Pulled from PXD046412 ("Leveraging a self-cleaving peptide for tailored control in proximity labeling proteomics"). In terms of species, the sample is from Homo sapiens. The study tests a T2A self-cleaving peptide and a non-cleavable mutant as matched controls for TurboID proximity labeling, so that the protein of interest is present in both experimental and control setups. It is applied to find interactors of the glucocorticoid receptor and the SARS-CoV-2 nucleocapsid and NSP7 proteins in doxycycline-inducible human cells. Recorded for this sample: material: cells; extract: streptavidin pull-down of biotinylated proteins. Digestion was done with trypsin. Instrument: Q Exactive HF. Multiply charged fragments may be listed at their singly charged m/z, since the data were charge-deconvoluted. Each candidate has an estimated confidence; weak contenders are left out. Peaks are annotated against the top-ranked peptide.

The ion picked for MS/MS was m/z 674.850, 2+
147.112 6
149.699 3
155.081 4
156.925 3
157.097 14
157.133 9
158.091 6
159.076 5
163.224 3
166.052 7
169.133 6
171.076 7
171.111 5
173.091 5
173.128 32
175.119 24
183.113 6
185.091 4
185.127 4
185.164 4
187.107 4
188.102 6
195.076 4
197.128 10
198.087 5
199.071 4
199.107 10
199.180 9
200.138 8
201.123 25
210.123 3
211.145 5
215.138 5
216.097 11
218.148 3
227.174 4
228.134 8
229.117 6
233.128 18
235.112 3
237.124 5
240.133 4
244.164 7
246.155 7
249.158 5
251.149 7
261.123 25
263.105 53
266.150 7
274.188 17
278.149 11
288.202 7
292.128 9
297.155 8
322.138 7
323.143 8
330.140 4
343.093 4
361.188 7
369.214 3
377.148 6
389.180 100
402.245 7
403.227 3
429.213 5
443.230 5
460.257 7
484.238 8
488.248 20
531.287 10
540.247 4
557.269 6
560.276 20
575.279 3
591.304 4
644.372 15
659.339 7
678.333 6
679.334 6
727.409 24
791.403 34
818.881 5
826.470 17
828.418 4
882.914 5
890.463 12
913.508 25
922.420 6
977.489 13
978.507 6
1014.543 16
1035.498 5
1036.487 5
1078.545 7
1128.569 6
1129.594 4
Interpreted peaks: y1 = 175.119 | y2 = 288.202 | y3 = 402.245 | y4 = 531.287 | y5 = 644.372 | y6 = 791.403 | y7 = 890.463 | y9 = 1078.545 | b2 = 157.097 | y1-NH3 = 158.091 | y6-CH4SO = 727.409 | y7-CH4SO = 826.470 | y8-CH4SO = 913.508
Suggested sequence: GVNTSVM(ox)LENLR (99%)
Mods: oxidation on M7
Bond coverage: 9 of 11
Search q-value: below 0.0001
From protein: Sperm-associated antigen 5 (SPAG5, Q96R06)
Position in protein: 349-360
Organism: Homo sapiens